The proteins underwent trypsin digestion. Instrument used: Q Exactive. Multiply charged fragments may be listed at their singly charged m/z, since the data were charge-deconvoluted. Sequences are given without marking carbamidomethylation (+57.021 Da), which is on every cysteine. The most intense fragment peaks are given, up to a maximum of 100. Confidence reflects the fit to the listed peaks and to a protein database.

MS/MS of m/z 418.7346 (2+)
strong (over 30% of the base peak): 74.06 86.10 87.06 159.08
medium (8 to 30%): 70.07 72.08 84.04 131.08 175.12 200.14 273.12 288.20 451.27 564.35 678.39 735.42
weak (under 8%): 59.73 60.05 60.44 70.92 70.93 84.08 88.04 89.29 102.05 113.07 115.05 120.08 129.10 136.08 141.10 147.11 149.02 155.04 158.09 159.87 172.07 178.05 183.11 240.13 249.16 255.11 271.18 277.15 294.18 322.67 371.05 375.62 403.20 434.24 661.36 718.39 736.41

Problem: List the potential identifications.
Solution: TGNLYLR
Probability correct: 99%
Other candidates: none

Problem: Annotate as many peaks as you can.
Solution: 74.06 a1, 86.10 immonium L/I, 87.06 immonium N, 131.08 a2, 136.08 immonium Y, 158.09 y1-NH3, 159.08 b2, 172.07 int(GN), 175.12 y1, 249.16 int(LY-CO), 255.11 b3-H2O, 271.18 y2-NH3, 273.12 b3, 277.15 int(LY), 288.20 y2, 434.24 y3-NH3, 451.27 y3, 564.35 y4, 661.36 y5-NH3, 678.39 y5, 718.39 y6-NH3, 735.42 y6

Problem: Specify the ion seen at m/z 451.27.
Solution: Peak m/z 451.27 -> y3: the last 3 residues (YLR), charge 1+.

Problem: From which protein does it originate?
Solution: Gamma-interferon-inducible lysosomal thiol reductase (IFI30, P13284), residues 45 to 51.

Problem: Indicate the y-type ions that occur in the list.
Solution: y1, y2, y3, y4, y5 and y6.